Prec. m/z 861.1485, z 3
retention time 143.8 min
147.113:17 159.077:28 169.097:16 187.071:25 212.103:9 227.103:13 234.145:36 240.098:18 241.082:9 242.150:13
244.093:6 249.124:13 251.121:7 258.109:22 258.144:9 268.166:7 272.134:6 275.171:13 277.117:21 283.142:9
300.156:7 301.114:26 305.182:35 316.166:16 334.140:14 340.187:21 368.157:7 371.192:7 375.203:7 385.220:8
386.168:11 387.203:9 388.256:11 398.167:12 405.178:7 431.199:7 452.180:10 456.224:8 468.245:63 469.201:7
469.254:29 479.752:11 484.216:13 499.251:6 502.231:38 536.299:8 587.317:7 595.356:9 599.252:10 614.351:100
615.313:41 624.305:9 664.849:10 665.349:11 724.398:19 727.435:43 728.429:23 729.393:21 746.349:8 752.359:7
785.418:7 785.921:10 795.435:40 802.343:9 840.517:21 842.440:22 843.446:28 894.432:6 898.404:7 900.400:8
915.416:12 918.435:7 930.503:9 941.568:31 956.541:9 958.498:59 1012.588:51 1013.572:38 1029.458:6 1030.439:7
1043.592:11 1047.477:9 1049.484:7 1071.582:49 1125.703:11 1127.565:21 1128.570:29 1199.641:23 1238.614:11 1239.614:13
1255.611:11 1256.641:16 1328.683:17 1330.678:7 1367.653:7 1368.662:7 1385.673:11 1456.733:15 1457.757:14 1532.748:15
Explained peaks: 614.351 y5, 468.245 int(PEIQ), 958.498 b8, 1071.582 b9, 727.435 y6, 795.435 b7, 941.568 y8, 1199.641 b10, 340.187 int(PLE), 840.517 y7, 724.398 b6, 1328.683 b11, 147.113 y1, 1456.733 b12, 275.171 y2, 479.752 b8++, 665.349 b11++ iso1, 386.168 int(QEQ), 388.256 y3, 1043.592 a9, 664.849 b11++, 785.921 b13++ iso1, 595.356 b5, 930.503 a8, 258.144 y2-NH3, 536.299 b9++, 385.220 b3, 371.192 int(IQE), 785.418 b13++, 368.157 int(QEQ-H2O), 499.251 int(IQEQ), 272.134 b2
Top hit: DRIPLEAYIQEQLATILPEIQK, 0.99
Mods: none
Calculated monoisotopic mass: 2580.4163 Da
Precursor error: +2.9 ppm
Explained intensity: 40%
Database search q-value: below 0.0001
Protein match: Ppx/GppA phosphatase N-terminal domain-containing protein (Bd0061, Q6MRL6)
Species: Bdellovibrio bacteriovorus
Observed mass: 2580.424 Da

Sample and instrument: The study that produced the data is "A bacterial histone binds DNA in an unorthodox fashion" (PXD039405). Recorded for this sample: organism: Bdellovibrio bacteriovorus; material: cells; extract: whole cell extract; method: Q Exactive, HCD, 120 min gradient. enzyme=trypsin. The experiment used HCD for fragmentation.